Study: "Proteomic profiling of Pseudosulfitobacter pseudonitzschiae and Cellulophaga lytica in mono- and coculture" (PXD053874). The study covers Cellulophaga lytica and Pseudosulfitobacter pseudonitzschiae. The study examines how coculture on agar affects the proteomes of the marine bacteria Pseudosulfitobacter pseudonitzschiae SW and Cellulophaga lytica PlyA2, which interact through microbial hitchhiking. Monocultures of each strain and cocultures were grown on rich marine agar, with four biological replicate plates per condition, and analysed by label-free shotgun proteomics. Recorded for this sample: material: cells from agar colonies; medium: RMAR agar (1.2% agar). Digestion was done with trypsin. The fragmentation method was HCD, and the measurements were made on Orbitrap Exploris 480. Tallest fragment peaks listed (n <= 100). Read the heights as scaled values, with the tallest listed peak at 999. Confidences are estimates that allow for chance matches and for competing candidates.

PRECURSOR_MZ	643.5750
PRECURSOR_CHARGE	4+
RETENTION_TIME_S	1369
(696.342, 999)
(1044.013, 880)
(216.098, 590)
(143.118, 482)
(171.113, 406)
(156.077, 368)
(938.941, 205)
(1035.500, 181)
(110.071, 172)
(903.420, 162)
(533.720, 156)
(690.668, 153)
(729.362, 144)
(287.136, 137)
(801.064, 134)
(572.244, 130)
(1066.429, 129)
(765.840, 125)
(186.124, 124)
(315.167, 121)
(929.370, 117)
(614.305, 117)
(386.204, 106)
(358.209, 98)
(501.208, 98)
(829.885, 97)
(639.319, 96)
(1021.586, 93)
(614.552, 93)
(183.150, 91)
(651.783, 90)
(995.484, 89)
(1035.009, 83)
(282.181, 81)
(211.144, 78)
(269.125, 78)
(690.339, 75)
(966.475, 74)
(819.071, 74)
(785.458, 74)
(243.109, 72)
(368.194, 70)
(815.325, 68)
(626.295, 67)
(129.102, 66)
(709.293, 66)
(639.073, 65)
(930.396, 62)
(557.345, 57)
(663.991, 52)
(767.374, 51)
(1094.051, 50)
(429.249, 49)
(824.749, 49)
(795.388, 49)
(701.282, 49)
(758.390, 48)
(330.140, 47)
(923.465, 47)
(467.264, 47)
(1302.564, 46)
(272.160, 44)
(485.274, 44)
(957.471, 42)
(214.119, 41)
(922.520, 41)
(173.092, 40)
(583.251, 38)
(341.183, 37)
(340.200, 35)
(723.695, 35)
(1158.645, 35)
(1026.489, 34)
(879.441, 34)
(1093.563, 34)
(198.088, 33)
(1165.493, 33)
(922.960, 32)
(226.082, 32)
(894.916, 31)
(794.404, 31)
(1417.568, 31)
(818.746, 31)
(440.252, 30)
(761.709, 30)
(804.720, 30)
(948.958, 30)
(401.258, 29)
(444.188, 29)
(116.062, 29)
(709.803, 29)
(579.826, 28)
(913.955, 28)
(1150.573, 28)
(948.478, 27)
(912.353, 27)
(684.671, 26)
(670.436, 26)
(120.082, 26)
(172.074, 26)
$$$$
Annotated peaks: 156.077: y1+, 243.109: y2+, 330.140: y3+, 444.188: y4+, 501.208: y5+, 572.244: y6+, 701.282: y7+, 815.325: y8+, 929.370: y9+, 1066.429: y10+, 533.720: y10++, 1165.493: y11+, 583.251: y11++, 1302.564: y12+, 651.783: y12++, 1417.568: y13+, 709.293: y13++, 765.840: y14++, 829.885: y15++, 903.420: y16++, 938.941: y17++, 626.295: y17+++, 995.484: y18++, 663.991: y18+++, 1044.013: y19++, 696.342: y19+++, 729.362: y20+++, 1150.573: y21++, 767.374: y21+++, 801.064: y22+++, 824.749: y23+++, 171.113: b2+, 272.160: b3+, 386.204: b4+, 485.274: b5+, 912.353: y9-NH3+, 894.916: y16-NH3++, 1035.009: y19-H2O++, 1035.500: y19-NH3++, 368.194: b4-H2O+, 467.264: b5-H2O+, 143.118: a2+, 358.209: a4+, 639.073: precursor-H2O++++, 639.319: precursor-NH3++++, 172.074: int(GN), 173.092: int(AT), 183.150: int(PL-CO), 186.124: int(NV-CO), 198.088: int(TN-H2O), 211.144: int(PL), 214.119: int(NV), 216.098: int(TN), 269.125: int(ATN-H2O), 282.181: int(PLA), 287.136: int(ATN), 315.167: int(TNV), 429.249: int(PLAF), 557.345: int(PLAFK), 110.071: Imm-H, 120.082: Imm-F
Sequence: VATNVPLAFKIDHVHNNEAGNSSH (prob. 0.99)
PTMs: none; Mass error: +3.2 ppm; Share of listed intensity explained: 81%; Bond coverage: 23 of 23; Protein match: Copper-binding protein MbnP-like domain-containing protein (Celly_0910, F0RDJ4); Protein's organism: Cellulophaga lytica; Residues whose order the peaks leave open: none